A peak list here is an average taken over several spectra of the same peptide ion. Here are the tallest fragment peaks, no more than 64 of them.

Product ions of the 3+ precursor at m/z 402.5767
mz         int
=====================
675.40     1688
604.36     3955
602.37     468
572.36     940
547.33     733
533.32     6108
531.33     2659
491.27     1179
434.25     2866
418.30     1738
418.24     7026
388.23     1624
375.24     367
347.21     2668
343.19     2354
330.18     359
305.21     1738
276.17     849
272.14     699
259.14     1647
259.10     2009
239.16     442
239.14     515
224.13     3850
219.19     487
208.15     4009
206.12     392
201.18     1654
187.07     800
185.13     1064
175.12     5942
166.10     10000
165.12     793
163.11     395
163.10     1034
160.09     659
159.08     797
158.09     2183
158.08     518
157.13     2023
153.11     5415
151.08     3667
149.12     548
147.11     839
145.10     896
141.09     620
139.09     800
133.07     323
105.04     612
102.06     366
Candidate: (+304.21)-IDAAIAATR
Probability correct: 0.99
Lower-ranked matches: n/a
Monoisotopic mass: 1204.7082 Da
Matched intensity: 41%
Bond coverage: 8 of 8
From protein: NADPH-dependent aldehyde reductase YqhD (yqhD, Q46856)
Protein positions: 323-331
Residues whose order the peaks leave open: none
Fragment ions: y1-NH3 158.09; y1 175.12; y2-NH3 259.14; y2 276.17; intact tag 305.21; y3-NH3 330.18; y3 347.21; y4 418.24; b1 418.30; y5 531.33; b2 533.32; y6 602.37; b3 604.36; b4 675.40

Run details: Organism(s): Escherichia coli. Spectra were acquired by HCD fragmentation.